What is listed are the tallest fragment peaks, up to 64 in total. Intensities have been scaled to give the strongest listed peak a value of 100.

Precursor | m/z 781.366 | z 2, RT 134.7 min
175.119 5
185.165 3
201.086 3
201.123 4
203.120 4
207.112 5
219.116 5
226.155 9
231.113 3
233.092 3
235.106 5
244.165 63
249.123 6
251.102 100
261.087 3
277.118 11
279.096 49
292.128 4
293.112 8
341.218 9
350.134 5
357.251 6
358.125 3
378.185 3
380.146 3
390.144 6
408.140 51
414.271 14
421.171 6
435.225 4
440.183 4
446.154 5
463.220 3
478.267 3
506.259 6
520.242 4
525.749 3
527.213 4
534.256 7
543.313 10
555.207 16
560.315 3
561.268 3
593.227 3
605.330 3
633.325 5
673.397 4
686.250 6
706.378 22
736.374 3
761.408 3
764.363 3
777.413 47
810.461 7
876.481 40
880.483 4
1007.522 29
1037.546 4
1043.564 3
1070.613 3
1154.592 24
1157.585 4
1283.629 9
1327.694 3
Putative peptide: DYEFMVAYEGLPK - firm, 99%
Intensity explained: 80%
Backbone bonds with an ion: 10 of 12
Observed mass: 1560.717 Da
Residues whose order the peaks leave open: D1-Y2, P12-K13
Peak annotations:
207.112 → internal-AY-CO
226.155 → y2-H2O
235.106 → internal-AY
244.165 → y2
249.123 → internal-EF-CO
251.102 → a2
261.087 → b2-H2O
277.118 → internal-EF
279.096 → b2
293.112 → internal-YE
350.134 → internal-YEG
357.251 → y3
378.185 → internal-FMV
380.146 → a3
408.140 → b3
414.271 → y4
421.171 → internal-AYEG
440.183 → internal-YEF
463.220 → internal-VAYE
527.213 → a4
543.313 → y5
555.207 → b4
686.250 → b5
706.378 → y6
777.413 → y7
876.481 → y8
1007.522 → y9
1154.592 → y10
1283.629 → y11

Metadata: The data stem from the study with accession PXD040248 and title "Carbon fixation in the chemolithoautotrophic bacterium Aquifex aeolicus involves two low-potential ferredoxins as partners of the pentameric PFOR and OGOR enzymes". The sample derives from Aquifex aeolicus. The sample: strain: VF5; material: cells; medium: SME mineral medium with thiosulfate under H2/CO2; time: late exponential phase; extract: total protein extract (5% SDS), S-Trap digestion. Enzyme: trypsin. Spectra from Q Exactive, fragmentation method HCD.